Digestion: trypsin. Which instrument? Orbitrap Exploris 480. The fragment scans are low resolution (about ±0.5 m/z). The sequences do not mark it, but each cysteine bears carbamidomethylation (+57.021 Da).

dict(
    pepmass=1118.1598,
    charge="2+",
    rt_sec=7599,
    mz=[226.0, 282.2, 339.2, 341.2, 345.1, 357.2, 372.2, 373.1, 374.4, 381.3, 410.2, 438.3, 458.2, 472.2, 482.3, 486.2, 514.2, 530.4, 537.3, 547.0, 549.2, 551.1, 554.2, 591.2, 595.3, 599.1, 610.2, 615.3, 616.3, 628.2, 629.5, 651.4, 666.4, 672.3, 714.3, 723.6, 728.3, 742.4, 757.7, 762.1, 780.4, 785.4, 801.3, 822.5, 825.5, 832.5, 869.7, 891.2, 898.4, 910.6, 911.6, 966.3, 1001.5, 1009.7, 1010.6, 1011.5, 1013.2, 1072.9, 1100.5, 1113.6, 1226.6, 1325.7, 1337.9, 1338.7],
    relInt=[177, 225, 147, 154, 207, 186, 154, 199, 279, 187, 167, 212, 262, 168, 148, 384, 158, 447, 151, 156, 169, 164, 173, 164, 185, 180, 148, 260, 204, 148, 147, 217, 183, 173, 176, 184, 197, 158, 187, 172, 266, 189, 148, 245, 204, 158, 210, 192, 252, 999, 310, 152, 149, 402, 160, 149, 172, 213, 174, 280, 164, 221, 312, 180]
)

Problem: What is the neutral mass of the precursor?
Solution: 2234.305 Da, which is the difference m/z − 1.00728 multiplied by 2.

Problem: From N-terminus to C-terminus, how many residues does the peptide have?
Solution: Residue count: 22.

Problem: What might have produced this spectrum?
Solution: IPAGFLEGITNIVPALVGVNIK
ID confidence: 0.99

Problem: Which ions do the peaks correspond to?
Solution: 910.6 [y9], 530.4 [y5], 1009.7 [y10], 486.2 [b5], 1337.9 [y13], 911.6 [y9+i], 1113.6 [b11], 374.4 [y3], 458.2 [a5], 898.4 [b9], 282.2 [b3], 1325.7 [b13], 728.3 [b7], 785.4 [b8], 357.2 [y3-NH3], 1338.7 [y13+i], 1013.2 [y20²⁺], 1226.6 [b12], 1010.6 [y10+i], 742.4 [y7], 629.5 [y6], 339.2 [b4]